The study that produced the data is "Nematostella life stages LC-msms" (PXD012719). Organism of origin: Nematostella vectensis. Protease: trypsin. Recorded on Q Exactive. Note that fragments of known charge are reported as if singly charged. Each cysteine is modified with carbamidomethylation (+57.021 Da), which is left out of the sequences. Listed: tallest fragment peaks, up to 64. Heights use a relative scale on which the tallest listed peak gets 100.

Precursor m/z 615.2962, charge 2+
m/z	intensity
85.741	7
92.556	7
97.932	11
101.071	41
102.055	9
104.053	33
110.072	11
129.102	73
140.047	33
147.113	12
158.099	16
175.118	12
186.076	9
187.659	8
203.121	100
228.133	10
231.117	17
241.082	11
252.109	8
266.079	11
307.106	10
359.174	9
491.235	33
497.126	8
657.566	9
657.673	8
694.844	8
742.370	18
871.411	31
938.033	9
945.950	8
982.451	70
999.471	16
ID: MVQESEEHLK
ID confidence: 90%
Chemical formula: C51H84N14O19S
Error: +1.7 ppm
Share of listed intensity explained: 71%
Cleavages seen: 4 of 9
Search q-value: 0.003
Protein match: nucleoside-diphosphate kinase (NEMVEDRAFT_v1g115087, A7SE67)
Position in protein: 52-61
Neutral mass: 1228.578 Da
Order not shown by the fragments: M1-V2, S5-L9
Annotated peaks: 101.071 [imm Q]; 102.055 [imm E]; 104.053 [imm M]; 110.072 [imm H]; 129.102 [y1-H2O]; 147.113 [y1]; 203.121 [a2]; 228.133 [internal VQ]; 231.117 [b2]; 359.174 [b3]; 491.235 [y8-H2O^2]; 742.370 [y6]; 871.411 [y7]; 982.451 [y8-NH3]; 999.471 [y8]